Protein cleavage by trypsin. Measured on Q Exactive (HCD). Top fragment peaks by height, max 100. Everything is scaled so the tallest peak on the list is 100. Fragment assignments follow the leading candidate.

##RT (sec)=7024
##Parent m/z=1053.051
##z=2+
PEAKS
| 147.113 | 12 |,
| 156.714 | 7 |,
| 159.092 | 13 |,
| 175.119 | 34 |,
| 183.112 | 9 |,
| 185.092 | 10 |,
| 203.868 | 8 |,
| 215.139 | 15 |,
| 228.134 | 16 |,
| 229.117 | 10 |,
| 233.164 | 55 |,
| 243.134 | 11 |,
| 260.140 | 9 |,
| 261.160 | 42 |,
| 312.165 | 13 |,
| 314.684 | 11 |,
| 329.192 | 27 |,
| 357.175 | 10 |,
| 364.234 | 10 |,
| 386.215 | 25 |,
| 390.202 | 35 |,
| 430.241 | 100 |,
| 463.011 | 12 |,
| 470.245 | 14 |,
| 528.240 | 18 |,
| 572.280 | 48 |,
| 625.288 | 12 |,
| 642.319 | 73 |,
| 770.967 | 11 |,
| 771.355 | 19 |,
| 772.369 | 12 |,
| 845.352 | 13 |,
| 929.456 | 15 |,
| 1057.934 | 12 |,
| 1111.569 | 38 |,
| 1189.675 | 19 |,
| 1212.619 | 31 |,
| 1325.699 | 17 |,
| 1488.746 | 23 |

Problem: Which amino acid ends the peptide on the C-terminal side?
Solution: R, that is, arginine.

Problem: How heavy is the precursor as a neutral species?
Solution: Taking the proton mass 1.00728 off the m/z and then multiplying by 2 gives 2104.087 Da.

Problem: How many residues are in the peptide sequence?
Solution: Residue count: 19.

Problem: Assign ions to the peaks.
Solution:
y1 +R: 175.119
y3 +PG: 329.192
y4 +T: 430.241
y6 +PD: 642.319
y7 +E: 771.355
y11: 1111.569
y12 +T: 1212.619
y13 +L: 1325.699
y14 +Y: 1488.746
b2 +FL: 261.160
b3 +E: 390.202
y3-NH3: 312.165
y5-NH3: 528.240
y6-NH3: 625.288
a2: 233.164
LT internal: 215.139
VQ internal: 228.134
EV internal: 229.117
LE internal: 243.134
EVQ internal: 357.175

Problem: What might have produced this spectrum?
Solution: FLEVQYLTGGLIEPDTPGR - 99%